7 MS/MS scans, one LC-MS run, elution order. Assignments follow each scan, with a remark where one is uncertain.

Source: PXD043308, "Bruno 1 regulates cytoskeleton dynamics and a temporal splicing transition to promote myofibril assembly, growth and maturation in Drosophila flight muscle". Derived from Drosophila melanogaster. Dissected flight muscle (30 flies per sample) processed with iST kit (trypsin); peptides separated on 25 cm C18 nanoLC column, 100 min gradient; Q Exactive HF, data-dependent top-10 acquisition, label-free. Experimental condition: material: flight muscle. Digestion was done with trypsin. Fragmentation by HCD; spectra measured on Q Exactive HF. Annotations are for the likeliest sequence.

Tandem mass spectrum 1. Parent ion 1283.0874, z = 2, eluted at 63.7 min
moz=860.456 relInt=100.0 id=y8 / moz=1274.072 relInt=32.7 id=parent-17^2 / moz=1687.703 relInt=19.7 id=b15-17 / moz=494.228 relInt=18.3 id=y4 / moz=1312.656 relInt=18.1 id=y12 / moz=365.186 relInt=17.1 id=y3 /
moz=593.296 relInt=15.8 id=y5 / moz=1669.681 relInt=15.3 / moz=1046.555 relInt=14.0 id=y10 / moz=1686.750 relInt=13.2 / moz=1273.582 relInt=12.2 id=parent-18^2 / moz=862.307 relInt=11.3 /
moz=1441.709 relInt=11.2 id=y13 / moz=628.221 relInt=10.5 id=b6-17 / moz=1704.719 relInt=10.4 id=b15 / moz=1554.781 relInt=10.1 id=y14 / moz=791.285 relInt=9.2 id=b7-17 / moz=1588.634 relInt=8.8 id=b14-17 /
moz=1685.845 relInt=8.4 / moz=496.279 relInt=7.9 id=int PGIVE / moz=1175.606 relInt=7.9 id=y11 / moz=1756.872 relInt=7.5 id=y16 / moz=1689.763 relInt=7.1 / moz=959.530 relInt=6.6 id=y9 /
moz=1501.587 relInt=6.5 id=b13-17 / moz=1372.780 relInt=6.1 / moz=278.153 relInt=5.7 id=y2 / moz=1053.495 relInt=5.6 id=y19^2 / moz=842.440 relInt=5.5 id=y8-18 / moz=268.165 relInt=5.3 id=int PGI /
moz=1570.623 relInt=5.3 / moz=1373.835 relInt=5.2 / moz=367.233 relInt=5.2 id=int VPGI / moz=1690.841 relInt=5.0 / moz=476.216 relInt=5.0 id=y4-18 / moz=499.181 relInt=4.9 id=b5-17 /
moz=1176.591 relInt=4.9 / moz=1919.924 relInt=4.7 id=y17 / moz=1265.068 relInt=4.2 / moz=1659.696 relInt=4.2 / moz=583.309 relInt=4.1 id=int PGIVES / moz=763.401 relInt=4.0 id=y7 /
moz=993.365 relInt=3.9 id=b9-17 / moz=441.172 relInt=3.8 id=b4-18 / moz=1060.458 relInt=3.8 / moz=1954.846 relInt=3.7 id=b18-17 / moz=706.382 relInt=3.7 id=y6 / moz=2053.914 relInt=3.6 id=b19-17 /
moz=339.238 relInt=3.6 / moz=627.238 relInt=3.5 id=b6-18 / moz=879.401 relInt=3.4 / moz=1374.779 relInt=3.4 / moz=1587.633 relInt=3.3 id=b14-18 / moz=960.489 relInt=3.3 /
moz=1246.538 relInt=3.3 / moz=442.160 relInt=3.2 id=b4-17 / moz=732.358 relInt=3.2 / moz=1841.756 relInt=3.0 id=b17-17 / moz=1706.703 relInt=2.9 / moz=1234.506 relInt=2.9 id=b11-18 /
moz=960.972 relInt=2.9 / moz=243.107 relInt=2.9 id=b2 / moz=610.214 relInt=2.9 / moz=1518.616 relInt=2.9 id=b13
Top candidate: QNTDGEYAMLEHESVPGIVESMK at M+1
Conf.: 99%
Other contenders: none found
Bonds covered: 17 of 22; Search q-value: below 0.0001; Source protein: Isocitrate dehydrogenase (NAD(+)) 3 non-catalytic subunit gamma, isoform A (Idh3g, Q8MT18); Position in protein: 171-193

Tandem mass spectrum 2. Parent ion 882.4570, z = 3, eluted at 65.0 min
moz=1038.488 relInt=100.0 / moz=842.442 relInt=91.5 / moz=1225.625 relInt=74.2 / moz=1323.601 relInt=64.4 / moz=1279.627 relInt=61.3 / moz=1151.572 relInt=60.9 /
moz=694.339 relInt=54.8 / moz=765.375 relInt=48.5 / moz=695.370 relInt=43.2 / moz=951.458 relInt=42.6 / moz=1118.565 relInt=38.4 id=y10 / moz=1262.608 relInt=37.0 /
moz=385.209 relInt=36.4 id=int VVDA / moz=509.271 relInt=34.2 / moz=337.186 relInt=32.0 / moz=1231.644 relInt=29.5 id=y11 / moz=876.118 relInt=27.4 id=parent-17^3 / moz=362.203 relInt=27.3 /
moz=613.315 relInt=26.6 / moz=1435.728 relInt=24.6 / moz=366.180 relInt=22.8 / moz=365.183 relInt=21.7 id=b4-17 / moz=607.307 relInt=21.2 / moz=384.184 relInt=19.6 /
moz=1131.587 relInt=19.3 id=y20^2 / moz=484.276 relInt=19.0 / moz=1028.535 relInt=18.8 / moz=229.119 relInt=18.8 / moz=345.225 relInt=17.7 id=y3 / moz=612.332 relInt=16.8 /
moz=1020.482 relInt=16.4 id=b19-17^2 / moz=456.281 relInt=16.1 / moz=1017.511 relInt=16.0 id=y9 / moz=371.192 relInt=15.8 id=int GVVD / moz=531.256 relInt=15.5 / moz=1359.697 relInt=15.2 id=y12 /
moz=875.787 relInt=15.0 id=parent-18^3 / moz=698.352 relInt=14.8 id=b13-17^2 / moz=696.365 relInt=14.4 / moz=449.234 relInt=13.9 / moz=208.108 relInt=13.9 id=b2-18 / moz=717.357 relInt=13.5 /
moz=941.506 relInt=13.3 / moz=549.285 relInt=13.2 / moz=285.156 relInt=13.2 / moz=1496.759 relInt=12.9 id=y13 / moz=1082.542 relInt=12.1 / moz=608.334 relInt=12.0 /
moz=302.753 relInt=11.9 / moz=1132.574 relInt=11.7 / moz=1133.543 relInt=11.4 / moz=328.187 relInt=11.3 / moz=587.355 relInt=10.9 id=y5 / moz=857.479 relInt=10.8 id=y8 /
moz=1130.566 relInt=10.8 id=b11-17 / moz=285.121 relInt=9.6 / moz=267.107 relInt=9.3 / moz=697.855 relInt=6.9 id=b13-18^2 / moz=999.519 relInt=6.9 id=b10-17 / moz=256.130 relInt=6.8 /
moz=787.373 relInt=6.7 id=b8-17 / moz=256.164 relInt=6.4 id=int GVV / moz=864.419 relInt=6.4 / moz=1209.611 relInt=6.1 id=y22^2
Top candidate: QPGVVDAHLVMHQLTC(+57.02)NGVLEGIR at M+2
Conf.: 85%
Other contenders: Q(+0.98)PGVVDAHLVMHQLTC(+57.02)NGVLEGIR at M+1, probability 5%
Bonds covered: 10 of 23; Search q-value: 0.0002

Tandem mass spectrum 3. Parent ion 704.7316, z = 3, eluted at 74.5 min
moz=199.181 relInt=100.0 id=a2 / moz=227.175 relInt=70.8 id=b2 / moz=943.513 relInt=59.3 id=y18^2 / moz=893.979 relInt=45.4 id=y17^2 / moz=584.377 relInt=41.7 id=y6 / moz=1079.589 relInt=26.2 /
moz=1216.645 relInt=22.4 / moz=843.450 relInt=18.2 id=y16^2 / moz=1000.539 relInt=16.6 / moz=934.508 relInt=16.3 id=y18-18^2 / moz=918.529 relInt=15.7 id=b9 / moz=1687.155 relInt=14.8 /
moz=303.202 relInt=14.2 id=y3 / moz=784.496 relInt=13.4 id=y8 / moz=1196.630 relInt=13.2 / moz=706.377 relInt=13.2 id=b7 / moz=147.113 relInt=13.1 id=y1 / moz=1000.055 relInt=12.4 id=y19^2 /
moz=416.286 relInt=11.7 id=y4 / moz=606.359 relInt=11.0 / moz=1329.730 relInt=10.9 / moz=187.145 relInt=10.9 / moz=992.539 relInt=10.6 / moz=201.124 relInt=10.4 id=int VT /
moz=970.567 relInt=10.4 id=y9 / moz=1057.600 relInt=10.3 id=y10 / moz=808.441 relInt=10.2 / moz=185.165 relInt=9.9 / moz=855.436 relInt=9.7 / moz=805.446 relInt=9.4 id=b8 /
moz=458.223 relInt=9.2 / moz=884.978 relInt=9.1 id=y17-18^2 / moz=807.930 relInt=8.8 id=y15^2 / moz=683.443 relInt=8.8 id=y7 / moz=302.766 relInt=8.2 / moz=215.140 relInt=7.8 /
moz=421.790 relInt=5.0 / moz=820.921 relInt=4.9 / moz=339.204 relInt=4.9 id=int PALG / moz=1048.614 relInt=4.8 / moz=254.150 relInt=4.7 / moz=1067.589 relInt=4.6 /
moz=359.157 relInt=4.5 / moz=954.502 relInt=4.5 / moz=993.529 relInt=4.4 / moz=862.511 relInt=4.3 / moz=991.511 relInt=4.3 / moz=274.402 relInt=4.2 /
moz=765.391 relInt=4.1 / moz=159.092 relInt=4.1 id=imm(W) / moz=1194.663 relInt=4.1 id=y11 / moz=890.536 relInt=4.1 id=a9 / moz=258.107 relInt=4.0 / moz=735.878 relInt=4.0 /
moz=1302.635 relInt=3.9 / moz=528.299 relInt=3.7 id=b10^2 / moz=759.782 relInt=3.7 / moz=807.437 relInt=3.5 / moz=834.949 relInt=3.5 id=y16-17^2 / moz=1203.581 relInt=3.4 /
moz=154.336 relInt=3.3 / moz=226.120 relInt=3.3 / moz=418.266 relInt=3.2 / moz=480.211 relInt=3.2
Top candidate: ILVTAADVIHSWTVPALGVK with a sodium ion in place of a proton (+21.982 Da) (unlocalised)
Conf.: 90%
Other contenders: none found

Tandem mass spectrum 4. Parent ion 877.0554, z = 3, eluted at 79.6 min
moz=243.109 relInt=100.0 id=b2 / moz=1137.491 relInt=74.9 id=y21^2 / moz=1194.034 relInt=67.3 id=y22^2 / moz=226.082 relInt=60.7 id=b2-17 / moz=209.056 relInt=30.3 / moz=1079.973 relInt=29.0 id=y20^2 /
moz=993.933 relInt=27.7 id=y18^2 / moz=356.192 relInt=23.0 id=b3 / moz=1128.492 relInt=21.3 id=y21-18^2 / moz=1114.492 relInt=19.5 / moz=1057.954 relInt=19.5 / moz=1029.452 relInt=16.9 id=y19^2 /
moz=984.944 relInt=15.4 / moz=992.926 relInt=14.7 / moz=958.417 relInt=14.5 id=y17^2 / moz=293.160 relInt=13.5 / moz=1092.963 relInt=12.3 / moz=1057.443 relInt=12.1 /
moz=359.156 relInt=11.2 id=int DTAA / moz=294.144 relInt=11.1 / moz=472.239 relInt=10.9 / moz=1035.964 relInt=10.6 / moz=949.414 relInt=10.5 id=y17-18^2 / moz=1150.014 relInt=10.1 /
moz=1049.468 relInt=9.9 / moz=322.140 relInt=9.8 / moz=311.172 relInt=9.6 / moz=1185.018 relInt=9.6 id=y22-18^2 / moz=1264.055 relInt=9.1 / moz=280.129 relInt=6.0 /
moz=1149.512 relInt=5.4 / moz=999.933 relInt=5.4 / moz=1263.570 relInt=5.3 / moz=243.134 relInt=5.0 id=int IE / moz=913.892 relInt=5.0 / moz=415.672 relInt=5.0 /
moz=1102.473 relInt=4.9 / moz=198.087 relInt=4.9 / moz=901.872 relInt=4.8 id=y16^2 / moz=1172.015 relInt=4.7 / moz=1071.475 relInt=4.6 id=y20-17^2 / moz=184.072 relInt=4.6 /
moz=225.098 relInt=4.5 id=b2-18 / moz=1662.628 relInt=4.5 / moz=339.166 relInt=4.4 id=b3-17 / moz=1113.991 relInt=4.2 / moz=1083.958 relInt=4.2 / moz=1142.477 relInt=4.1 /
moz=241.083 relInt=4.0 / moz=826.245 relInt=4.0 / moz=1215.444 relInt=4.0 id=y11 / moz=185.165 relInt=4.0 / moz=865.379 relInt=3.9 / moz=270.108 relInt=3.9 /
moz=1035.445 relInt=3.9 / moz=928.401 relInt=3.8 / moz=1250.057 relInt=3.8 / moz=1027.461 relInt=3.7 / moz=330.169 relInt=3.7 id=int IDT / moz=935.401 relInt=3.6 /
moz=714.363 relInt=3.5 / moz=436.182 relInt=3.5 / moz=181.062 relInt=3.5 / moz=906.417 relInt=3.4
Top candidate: NQIDTAALIEMLTGKGEEEEEEAA and a calcium ion in place of two protons (+37.947 Da), position not fixed by the fragments
Conf.: 40%
Other contenders: none found

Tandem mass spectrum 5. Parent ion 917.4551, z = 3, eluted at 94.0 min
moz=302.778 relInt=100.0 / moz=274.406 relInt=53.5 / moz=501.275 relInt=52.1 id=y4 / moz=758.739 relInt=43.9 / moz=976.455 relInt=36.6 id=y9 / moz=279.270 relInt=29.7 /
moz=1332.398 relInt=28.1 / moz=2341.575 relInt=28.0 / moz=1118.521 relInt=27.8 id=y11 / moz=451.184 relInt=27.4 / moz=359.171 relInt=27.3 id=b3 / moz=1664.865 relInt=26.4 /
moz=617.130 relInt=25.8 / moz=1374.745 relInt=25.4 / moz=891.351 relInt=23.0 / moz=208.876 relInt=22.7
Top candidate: NMITGTAQM(+15.99)DGAILVVAATDGAMPQTR at M+1
Conf.: 55%
Other contenders: NM(+15.99)ITGTAQMDGAILVVAATDGAMPQTR at M+1, probability 5%

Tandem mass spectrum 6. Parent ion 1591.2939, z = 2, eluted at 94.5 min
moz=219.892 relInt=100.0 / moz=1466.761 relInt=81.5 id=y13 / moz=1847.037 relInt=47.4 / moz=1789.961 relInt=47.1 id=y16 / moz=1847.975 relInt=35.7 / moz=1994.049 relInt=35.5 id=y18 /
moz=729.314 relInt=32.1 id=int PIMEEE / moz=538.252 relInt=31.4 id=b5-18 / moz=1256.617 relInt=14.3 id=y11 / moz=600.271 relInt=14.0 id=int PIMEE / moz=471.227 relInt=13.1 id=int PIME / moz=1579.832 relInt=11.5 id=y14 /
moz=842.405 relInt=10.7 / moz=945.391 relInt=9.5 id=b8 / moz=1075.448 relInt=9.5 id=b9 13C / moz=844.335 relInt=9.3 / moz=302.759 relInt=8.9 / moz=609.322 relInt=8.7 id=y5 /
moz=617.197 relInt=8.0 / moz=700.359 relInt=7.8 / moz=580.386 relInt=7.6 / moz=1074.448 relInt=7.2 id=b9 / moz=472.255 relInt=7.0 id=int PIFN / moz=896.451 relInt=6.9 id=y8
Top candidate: ETDPIMEEEIFGPILPIFNVESAYDAIK at M+1
Conf.: 90%
Other contenders: none found
Bonds covered: 9 of 27; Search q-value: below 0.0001

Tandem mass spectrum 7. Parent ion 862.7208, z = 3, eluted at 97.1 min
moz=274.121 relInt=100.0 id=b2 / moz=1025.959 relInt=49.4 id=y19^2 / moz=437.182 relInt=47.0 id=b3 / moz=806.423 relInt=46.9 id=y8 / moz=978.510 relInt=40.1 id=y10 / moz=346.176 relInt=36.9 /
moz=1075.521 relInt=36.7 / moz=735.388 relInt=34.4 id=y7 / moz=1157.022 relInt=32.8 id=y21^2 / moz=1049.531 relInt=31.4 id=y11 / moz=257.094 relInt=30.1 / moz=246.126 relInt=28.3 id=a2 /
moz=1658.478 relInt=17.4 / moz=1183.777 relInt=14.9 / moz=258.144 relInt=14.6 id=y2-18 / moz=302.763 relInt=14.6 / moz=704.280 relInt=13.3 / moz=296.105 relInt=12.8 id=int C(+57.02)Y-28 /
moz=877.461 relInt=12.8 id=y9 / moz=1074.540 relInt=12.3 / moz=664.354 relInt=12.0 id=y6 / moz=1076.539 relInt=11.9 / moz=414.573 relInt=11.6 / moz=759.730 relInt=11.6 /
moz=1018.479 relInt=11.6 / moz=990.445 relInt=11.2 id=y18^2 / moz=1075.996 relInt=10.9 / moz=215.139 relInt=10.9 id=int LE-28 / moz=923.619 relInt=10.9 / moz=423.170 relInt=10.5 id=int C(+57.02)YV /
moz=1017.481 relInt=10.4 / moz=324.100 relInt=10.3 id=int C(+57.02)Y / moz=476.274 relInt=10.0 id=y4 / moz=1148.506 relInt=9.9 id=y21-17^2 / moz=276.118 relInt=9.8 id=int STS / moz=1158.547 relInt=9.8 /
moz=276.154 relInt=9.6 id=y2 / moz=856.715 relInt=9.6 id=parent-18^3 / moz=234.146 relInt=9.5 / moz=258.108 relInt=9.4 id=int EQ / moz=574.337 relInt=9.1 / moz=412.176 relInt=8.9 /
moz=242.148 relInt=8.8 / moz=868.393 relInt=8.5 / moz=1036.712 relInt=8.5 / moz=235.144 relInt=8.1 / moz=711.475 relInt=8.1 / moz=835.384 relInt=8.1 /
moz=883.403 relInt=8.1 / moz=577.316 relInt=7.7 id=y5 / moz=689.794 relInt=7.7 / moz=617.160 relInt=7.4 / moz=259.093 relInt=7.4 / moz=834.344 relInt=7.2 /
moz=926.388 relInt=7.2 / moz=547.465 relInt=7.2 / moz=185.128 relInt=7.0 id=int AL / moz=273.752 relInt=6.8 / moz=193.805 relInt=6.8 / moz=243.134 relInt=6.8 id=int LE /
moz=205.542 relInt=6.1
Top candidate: LC(+57.02)YVALDFEQEMATAAASTSLEK with a calcium ion in place of two protons (+37.947 Da); the site is not settled
Conf.: 90%
Other contenders: none found